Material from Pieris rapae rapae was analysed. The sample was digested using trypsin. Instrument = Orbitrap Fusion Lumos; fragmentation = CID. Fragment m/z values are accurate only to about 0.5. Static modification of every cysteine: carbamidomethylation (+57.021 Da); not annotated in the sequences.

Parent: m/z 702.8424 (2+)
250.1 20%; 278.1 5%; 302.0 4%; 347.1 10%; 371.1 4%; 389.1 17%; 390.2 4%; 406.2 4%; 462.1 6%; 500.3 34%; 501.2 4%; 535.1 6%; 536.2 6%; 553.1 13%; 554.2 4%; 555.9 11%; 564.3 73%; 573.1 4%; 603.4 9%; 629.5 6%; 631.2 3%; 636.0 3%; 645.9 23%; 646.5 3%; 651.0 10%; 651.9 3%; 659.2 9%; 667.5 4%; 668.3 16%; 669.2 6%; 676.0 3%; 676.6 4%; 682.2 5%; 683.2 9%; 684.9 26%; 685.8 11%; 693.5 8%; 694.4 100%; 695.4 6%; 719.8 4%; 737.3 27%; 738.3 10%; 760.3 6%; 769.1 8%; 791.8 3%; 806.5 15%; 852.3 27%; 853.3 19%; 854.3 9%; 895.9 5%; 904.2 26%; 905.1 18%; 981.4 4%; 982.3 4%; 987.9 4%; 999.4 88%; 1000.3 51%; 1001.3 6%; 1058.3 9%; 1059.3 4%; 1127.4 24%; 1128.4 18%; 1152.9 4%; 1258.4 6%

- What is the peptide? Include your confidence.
  NYKFDFQDSIK
Reliability: confident

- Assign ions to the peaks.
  {"a2": 250.1, "b2": 278.1, "y3": 347.1, "b3-NH3": 389.1, "b3-NH3 isotope": 390.2, "b3": 406.2, "y4": 462.1, "y8 2+": 500.3, "b4-H2O": 535.1, "b4": 553.1, "b4 isotope": 554.2, "y9 2+": 564.3, "y10 2+": 645.9, "b5": 668.3, "b5 isotope": 669.2, "y6": 737.3, "y6 isotope": 738.3, "y7": 852.3, "y7 isotope": 853.3, "y8-H2O": 981.4, "y8": 999.4, "y8 isotope": 1000.3, "b8": 1058.3, "b8 isotope": 1059.3, "y9 or b9-H2O": 1127.4, "b10": 1258.4}

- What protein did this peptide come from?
  Peptidase S1 domain-containing protein (PIBRA_LOCUS12789, A0A9P0TWU4, Pieris brassicae), residues 155 to 165 (shared; other genes: 2).

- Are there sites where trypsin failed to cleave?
  The number of missed sites is 1: after K3.

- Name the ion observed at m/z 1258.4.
  m/z 1258.4 is b10: the first 10 residues (NYKFDFQDSI), charge 1+.

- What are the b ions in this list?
  b2, b3, b4, b5, b8 and b10.